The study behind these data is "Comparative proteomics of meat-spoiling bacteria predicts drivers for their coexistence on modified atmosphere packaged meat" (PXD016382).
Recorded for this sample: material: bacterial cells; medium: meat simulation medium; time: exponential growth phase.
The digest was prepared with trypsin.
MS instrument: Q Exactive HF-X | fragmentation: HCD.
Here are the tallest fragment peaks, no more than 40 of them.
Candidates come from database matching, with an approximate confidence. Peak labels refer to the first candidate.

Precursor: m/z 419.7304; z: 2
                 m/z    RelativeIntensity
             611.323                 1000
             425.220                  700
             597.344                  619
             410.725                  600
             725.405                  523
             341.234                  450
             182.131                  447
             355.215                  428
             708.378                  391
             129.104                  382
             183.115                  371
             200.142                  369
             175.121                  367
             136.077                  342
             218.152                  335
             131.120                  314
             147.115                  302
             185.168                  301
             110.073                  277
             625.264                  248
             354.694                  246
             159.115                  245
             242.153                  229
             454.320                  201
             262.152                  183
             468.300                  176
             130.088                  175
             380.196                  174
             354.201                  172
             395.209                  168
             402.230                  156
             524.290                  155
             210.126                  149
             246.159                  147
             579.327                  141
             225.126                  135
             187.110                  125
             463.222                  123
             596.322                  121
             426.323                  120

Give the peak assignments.
mz,ion
611.323,y5
425.220,y3
410.725,parent-H2O²⁺
200.142,a2
175.121,y1
136.077,imm. Y
262.152,y2
524.290,y4
210.126,b2-H2O

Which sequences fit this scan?
QVSVYSR, confident

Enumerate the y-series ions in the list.
y1, y2, y3, y4 and y5.

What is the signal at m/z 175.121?
m/z 175.121: y1, the last residue (R), charge 1+.

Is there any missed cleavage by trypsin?
Missed sites: 0.